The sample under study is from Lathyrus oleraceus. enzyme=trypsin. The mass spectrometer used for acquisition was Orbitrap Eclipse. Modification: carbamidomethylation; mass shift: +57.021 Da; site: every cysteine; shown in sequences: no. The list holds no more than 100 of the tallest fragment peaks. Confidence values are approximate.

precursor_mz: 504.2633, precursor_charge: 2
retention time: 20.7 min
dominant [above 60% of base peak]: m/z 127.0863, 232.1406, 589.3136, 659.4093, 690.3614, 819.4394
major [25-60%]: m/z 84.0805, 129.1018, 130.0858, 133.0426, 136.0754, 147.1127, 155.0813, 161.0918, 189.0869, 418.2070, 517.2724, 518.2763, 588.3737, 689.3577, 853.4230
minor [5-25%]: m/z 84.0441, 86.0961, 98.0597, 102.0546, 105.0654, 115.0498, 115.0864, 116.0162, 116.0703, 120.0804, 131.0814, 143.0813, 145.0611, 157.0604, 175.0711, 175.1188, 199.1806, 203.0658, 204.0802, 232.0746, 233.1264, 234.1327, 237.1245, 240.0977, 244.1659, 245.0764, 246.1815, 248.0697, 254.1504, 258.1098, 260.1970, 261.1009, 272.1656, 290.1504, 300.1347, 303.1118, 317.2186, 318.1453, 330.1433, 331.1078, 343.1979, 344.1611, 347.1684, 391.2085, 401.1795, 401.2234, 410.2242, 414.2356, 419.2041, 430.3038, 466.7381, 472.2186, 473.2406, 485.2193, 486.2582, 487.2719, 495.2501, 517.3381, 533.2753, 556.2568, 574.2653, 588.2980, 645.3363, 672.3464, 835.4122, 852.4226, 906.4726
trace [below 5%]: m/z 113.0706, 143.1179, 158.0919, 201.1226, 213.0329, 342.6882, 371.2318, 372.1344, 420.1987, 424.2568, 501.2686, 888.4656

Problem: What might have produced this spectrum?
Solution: TSCAASLAVK
Certainty: near certain

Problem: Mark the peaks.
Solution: [(84.0805, "imm(K-NH3)"), (86.0961, "imm(L/I)"), (129.1018, "y1-H2O"), (130.0858, "y1-NH3"), (133.0426, "imm(C(cam))"), (147.1127, "y1"), (161.0918, "a2"), (189.0869, "b2"), (246.1815, "y2"), (303.1118, "int CAA"), (317.2186, "y3"), (331.1078, "b3-H2O"), (343.1979, "int AASL"), (371.2318, "int SLAV"), (410.2242, "y8^2"), (430.3038, "y4"), (517.3381, "y5"), (588.3737, "y6"), (659.4093, "y7"), (819.4394, "y8"), (888.4656, "y9-H2O"), (906.4726, "y9")]
Probably mixed in: GPYTAVADGR (2+), giving b2 155.0813, y1 175.1188, y2 232.1406, b3 318.1453, y3 347.1684, y4 418.2070, y5 517.2724, y7 689.3577, y8 852.4226